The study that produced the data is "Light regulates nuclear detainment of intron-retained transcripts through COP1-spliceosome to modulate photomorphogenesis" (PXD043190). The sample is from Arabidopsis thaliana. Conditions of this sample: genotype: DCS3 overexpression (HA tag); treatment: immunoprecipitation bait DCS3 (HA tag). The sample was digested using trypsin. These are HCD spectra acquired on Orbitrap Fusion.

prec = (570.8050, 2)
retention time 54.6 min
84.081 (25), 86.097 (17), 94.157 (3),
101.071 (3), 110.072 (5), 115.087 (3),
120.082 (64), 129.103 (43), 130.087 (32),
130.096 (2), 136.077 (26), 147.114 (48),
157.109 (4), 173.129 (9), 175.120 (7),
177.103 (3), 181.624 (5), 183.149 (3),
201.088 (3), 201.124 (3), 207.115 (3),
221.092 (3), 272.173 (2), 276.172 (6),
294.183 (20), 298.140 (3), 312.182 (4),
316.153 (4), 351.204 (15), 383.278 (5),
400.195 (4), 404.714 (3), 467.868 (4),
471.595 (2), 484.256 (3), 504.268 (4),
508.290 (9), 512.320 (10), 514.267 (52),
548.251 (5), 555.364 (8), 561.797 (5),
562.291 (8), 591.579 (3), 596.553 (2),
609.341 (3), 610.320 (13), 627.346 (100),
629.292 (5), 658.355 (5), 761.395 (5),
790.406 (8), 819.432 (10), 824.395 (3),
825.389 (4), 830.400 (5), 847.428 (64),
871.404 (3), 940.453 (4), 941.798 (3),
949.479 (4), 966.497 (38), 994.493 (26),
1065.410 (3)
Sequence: RLLEDYGFK
Probability: 0.99
Other candidates: nothing close
PTMs: none
Calculated monoisotopic mass: 1139.5975 Da
Precursor error: -1.8 ppm
Intensity explained: 82%
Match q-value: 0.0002
Measured neutral mass: 1139.595 Da
Order taken from the database: R1-L2
Ions assigned: y1 at 147.114 | y2 at 294.183 | y3 at 351.204 | y4 at 514.267 | y5 at 629.292 | y7 at 871.404 | b3 at 383.278 | b4 at 512.320 | b5 at 627.346 | b6 at 790.406 | b7 at 847.428 | b8 at 994.493 | y1-H2O at 129.103 | y1-NH3 at 130.087 | y2-H2O at 276.172 | y8-H2O at 966.497 | b5-H2O at 609.341 | b5-NH3 at 610.320 | b7-NH3 at 830.400 | a7 at 819.432 | parent-H2O++ at 561.797 | parent-NH3++ at 562.291 | int. YG at 221.092 | K-NH3 immonium at 84.081 | L/I immonium at 86.097 | F immonium at 120.082 | Y immonium at 136.077